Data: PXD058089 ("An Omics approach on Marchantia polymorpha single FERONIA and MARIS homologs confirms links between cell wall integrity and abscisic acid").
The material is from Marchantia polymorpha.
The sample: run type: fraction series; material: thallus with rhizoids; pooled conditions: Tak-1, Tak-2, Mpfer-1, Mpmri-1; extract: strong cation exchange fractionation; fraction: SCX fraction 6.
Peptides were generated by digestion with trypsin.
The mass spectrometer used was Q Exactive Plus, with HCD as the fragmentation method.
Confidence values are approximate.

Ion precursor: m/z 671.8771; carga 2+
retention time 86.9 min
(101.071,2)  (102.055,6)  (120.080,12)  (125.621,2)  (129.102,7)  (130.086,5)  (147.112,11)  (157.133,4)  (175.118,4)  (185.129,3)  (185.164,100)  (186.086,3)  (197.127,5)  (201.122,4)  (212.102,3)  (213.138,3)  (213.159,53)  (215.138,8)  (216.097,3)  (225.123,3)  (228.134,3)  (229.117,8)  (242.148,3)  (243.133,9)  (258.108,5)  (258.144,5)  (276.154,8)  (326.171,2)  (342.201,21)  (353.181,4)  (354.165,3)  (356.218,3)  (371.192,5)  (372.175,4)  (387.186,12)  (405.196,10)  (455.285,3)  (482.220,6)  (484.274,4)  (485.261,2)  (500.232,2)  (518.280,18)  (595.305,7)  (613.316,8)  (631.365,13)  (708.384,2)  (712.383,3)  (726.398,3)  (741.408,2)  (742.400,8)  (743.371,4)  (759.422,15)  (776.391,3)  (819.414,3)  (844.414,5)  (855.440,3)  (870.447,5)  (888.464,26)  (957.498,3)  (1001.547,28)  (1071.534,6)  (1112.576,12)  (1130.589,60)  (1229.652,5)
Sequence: LVELEQLLEEK (confidence 99%)
Formula: C60H103N13O21 | Matched intensity: 83% | Backbone bonds with an ion: 10 of 10 | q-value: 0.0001 | Residues the ladder does not order: none
Annotated peaks: immonium Q 101.071; immonium E 102.055; y(1)-H2O 129.102; y(1)-NH3 130.086; y(1) 147.112; a(2) 185.164; internal-VE-CO 201.122; b(2) 213.159; internal-EL-CO 215.138; internal-EL-H2O 225.123; internal-VE 229.117; internal-QL 242.148; internal-EL 243.133; internal-EQ 258.108; y(2)-H2O 258.144; y(2) 276.154; b(3) 342.201; internal-LEQ-H2O 353.181; internal-ELE-H2O 354.165; internal-LLE 356.218; internal-LEQ 371.192; internal-ELE 372.175; y(3)-H2O 387.186; y(3) 405.196; b(4) 455.285; internal-LEQL 484.274; internal-LLEE 485.261; internal-ELEQ 500.232; y(4) 518.280; y(5) 631.365; b(6) 712.383; y(6)-H2O 741.408; y(6)-NH3 742.400; y(6) 759.422; y(7)-H2O 870.447; y(7) 888.464; y(8) 1001.547; y(9)-H2O 1112.576; y(9) 1130.589; y(10) 1229.652